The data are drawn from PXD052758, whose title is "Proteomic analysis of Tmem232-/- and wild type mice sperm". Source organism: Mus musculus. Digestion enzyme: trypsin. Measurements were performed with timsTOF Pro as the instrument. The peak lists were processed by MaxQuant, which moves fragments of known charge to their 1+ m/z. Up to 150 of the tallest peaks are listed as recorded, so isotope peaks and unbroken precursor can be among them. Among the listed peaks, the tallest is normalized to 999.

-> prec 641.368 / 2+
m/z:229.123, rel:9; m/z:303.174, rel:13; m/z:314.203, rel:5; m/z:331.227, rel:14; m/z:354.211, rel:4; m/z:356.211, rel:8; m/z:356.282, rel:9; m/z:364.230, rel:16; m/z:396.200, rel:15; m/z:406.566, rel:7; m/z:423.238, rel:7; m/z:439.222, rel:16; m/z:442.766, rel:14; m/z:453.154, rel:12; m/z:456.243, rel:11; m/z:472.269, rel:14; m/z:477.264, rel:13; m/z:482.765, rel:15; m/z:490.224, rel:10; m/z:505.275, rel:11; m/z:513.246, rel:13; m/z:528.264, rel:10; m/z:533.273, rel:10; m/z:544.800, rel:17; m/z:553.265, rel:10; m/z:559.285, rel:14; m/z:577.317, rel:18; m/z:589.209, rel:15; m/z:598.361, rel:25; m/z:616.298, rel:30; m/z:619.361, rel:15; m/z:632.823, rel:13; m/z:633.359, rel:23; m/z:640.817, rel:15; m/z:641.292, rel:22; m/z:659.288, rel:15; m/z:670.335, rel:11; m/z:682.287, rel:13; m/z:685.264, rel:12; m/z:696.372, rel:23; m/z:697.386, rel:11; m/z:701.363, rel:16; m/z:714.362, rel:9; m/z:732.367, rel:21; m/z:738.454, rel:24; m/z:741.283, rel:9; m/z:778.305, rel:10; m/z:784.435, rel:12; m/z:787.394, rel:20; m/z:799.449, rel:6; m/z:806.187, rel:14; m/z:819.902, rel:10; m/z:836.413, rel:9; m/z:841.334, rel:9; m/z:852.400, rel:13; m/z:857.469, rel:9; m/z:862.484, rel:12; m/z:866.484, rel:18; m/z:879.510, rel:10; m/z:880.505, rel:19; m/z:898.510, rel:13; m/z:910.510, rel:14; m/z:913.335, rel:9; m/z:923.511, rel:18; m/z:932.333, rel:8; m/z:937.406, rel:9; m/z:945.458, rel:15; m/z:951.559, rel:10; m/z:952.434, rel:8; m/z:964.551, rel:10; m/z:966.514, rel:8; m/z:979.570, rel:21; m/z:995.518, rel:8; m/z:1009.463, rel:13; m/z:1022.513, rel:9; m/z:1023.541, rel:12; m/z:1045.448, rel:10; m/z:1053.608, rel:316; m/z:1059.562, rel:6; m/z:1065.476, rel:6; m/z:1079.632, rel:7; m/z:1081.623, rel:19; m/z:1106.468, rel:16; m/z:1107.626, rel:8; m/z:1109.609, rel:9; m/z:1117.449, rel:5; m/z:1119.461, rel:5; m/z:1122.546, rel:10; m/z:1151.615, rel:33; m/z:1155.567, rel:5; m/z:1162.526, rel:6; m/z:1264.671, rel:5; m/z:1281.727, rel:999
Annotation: y2+ at 303.174, y5+ at 598.361, y9+ at 1053.608, b5+ at 528.264, y7-NH3+ at 866.484, y8-NH3+ at 923.511, y10-NH3+ at 1151.615, b8-H2O+ at 862.484, a3+ at 314.203
Peptide: IDLGERPVVQR (highly likely)
Elemental formula: C55H96N18O17
Share of listed intensity explained: 18%
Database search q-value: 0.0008
Source protein: TBC1 domain family member 15 (Tbc1d15, Q9CXF4)
Position in protein: 286-296
Order not fixed by the main ion series: I1-D2, L3-E5, P7-V9, Q10-R11